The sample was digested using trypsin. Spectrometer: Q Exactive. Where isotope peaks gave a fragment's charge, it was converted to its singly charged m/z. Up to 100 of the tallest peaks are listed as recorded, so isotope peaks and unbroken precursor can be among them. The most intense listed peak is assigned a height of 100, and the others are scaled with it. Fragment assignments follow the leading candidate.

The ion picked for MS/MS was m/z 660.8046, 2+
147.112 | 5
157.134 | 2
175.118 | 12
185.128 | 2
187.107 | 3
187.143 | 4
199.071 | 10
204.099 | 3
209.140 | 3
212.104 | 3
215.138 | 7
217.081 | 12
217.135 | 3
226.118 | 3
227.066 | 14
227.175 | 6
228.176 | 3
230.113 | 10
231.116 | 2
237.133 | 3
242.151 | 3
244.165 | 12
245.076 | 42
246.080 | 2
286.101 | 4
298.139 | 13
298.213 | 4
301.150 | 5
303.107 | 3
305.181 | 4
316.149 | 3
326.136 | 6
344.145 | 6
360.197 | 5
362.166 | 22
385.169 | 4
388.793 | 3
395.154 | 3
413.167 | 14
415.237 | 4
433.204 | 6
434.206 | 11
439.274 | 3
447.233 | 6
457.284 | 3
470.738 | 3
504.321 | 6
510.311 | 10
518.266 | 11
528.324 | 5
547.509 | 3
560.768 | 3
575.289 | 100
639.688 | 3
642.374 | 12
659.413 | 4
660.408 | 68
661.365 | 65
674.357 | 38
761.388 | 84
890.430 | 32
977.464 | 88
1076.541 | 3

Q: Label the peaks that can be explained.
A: y1 +R (175.118), y3 +GQ (360.197), y4 +S (447.233), y5 +A (518.266), y6 +G (575.289), y7 +V (674.357), y8 +S (761.388), y9 +E (890.430), y10 +S (977.464), y11 +V (1076.541), b2 +ED (245.076), b3 +V (344.145), b2-H2O (227.066), b3-H2O (326.136), b4-H2O (413.167), a2 (217.081), a3 (316.149), internal VS (187.107), b2 isotope (246.080)

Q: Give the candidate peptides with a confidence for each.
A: EDVSESVGASGQR (prob. 0.99)

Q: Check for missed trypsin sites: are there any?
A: Missed cleavages: none.

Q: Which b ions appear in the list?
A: b2 and b3.

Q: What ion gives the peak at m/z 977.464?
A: You are looking at y10 at m/z 977.464, which corresponds to the last 10 residues (SESVGASGQR), charge 1+.